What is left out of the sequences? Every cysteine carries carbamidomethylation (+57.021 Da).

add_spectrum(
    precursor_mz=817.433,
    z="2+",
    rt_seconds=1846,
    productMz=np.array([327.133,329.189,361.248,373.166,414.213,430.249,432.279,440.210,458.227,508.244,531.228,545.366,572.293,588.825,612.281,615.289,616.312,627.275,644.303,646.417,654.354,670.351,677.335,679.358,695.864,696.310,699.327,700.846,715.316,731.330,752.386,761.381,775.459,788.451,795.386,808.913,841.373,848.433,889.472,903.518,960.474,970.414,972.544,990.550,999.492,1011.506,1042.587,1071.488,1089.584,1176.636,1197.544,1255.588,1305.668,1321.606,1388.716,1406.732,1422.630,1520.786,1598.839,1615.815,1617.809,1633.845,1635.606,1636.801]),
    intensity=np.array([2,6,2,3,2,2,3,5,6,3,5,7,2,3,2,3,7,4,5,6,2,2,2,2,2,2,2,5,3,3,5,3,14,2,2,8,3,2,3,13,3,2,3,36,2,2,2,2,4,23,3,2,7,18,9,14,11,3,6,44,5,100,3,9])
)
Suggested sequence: LNTEWSQETLATLK, almost certain, 99%
Modified residues: none; Formula: C72H116N18O25; Explained intensity: 62%; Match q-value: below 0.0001; Observed mass: 1632.851 Da; Residues whose order the peaks leave open: T12-K14
Marked peaks: y3 (361.248), y4 (432.279), y5 (545.366), y6 (646.417), y7 (775.459), y8 (903.518), y9 (990.550), y10 (1176.636), y10++ (588.825), y11 (1305.668), y12 (1406.732), y13 (1520.786), b4 (458.227), b5 (644.303), b6 (731.330), y9-H2O (972.544), y12-H2O (1388.716), b4-H2O (440.210), b5-NH3 (627.275), b7-H2O (841.373), b8-H2O (970.414), b9-H2O (1071.488), b11-H2O (1255.588), a5 (616.312), precursor-NH3++ (808.913), precursor (1633.845)

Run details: The sample was sourced from Phytophthora nicotianae. Sample details: material: zoospore flagella membrane fraction; time: zoospore stage; medium: V8 liquid medium, then 2% water agar for 7 days, zoospores released in water; extract: membrane-enriched (Mem-PER), SDS-PAGE gel band in-gel tryptic digest. The protease here was trypsin. The spectra were recorded on timsTOF Pro.